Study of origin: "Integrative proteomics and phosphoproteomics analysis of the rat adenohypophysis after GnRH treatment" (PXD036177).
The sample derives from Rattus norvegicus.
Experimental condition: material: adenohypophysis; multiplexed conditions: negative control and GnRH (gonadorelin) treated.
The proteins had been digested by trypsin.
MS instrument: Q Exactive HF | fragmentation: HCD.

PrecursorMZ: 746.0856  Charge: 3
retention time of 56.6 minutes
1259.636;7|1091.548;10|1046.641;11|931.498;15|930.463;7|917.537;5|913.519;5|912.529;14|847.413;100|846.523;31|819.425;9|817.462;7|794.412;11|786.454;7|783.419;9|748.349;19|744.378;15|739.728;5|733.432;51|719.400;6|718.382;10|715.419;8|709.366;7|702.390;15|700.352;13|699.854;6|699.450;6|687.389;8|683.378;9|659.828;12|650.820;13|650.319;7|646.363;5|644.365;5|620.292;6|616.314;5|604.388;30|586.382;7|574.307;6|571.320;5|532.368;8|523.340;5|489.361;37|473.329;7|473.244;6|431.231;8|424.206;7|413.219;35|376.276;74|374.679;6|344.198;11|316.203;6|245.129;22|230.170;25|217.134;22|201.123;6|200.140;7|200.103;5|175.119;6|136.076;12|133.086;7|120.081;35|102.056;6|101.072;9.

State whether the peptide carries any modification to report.
Yes. On the peptide: a TMT 6/10/11-plex tag on the N-terminus, oxidation on M2 and a TMT 6/10/11-plex tag on K15.

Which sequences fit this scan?
(tmt)-QM(ox)DQVPFVSLIEDLK(tmt) (prob. 99%)

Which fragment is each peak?
ion	m/z
immonium Q	101.072
immonium E	102.056
immonium F	120.081
SL internal	201.123
PF-CO internal	217.134
cleaved tag	230.170
PF internal	245.129
VPF internal	344.198
y1	376.276
PFVS internal	431.231
y2	489.361
y3-H2O	586.382
y3	604.388
b3	620.292
y4-H2O	715.419
y4	733.432
b4	748.349
b5-CH4SO	783.419
a5	819.425
y5	846.523
b5	847.413
y14-NH3++	931.498
y7	1046.641
b7	1091.548
b9-H2O	1259.636

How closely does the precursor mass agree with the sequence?
The calculated value is m/z 746.0815, and the resulting error is +5.5 ppm.

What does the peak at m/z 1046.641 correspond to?
What appears at m/z 1046.641 is y7, namely the last 7 residues (SLIEDLK), charge 1+.

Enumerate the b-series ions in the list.
b3, b4, b5 and b7.

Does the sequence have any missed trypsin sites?
No missed cleavages.